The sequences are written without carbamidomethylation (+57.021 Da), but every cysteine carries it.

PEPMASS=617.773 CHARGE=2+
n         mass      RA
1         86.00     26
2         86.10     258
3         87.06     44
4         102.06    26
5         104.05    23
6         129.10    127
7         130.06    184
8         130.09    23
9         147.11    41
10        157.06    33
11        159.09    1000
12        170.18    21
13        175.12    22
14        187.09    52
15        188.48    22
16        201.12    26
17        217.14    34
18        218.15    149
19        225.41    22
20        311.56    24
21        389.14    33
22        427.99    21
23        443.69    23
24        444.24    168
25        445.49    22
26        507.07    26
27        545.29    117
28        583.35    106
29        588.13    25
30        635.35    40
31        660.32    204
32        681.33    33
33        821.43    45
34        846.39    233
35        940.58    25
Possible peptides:
#1 SDWWDTPEAK [99%]
Modifications: none; Share of listed intensity explained: 66%; Cleavages seen: 6 of 9
Fragment ions: {"Imm-E": 102.06, "y1-18": 129.10, "y1-17": 130.09, "y1": 147.11, "Imm-W": 159.09, "y2-17": 201.12, "y2": 218.15, "b3": 389.14, "y4": 444.24, "y5": 545.29, "y6": 660.32, "y7": 846.39}

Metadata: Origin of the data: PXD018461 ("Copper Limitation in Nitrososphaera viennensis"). The sample was obtained from Nitrososphaera viennensis EN76. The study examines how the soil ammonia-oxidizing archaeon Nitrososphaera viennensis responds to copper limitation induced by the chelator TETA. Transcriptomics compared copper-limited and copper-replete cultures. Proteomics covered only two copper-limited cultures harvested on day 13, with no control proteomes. The sample: strain: EN76; material: cells; treatment: copper limitation (TETA chelator); time: 13 days; extract: TRIzol protein extract. Digestion enzyme: trypsin. Mass spectrometer: Q Exactive Plus. Multiply charged fragments may be listed at their singly charged m/z, since the data were charge-deconvoluted.